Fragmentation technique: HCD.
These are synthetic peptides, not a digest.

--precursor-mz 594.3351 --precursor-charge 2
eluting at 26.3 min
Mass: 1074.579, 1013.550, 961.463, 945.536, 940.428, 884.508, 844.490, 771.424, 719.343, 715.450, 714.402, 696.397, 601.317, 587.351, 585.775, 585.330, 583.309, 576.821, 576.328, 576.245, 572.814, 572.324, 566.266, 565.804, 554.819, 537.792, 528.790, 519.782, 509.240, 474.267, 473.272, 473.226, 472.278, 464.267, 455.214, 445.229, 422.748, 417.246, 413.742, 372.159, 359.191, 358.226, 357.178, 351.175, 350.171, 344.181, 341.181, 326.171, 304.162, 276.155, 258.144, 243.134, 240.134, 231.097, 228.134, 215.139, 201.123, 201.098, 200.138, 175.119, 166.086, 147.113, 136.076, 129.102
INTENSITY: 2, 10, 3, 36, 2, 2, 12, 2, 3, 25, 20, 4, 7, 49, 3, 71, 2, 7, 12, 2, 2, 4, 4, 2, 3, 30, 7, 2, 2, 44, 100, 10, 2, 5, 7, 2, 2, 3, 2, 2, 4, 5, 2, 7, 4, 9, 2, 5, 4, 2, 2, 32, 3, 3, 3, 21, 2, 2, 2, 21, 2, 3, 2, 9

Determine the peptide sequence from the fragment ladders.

The precursor ion (m/z 594.3351, charge 2+) has a neutral mass of 1186.656 Da.

y series, read from the C-terminus, beginning at water plus a proton (19.018):
y1 175.119: +156.101 = R
y2 304.162: +129.043 = E
y3 417.246: +113.084 = L/I
y4 474.267: +57.021 = G
y5 587.351: +113.084 = L/I
y6 715.450: +128.099 = K
y7 844.490: +129.040 = E
y8 945.536: +101.046 = T
y9 1074.579: +129.043 = E
The whole peptide (MH+) lies 113.08 above the last y ion, matching L/I

b series read N-terminus first; origin at a proton (1.007):
b2 243.134: +242.127 = a gap consistent with E + L/I, or K + N
b3 344.181: +101.047 = T
b4 473.226: +129.045 = E
b5 601.317: +128.091 = K
b6 714.402: +113.085 = L/I
b7 771.424: +57.022 = G
b8 884.508: +113.084 = L/I
b9 1013.550: +129.042 = E
The whole peptide (MH+ - H2O) lies 156.10 above the last b ion, matching R

Spectrum assigned to LETEKLGLER (calc. 1186.656 Da). The ladders do not distinguish L from I.

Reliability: firm, 99%
Assigned peaks:
175.119 → y1 +R
304.162 → y2 +E
417.246 → y3 +L
474.267 → y4 +G
587.351 → y5 +L
715.450 → y6 +K
358.226 → y6++
844.490 → y7 +E
422.748 → y7++
945.536 → y8 +T
473.272 → y8++
1074.579 → y9 +E
537.792 → y9++
243.134 → b2 +LE
344.181 → b3 +T
473.226 → b4 +E
601.317 → b5 +K
714.402 → b6 +L
771.424 → b7 +G
884.508 → b8 +L
1013.550 → b9 +E
413.742 → y7-H2O++
464.267 → y8-H2O++
528.790 → y9-H2O++
326.171 → b3-H2O
455.214 → b4-H2O
583.309 → b5-H2O
696.397 → b6-H2O
215.139 → a2
445.229 → a4
585.330 → prec-H2O++
231.097 → ET internal
240.134 → EK-H2O internal
258.144 → EK internal
341.181 → TEK-H2O internal
359.191 → TEK internal
472.278 → TEKL internal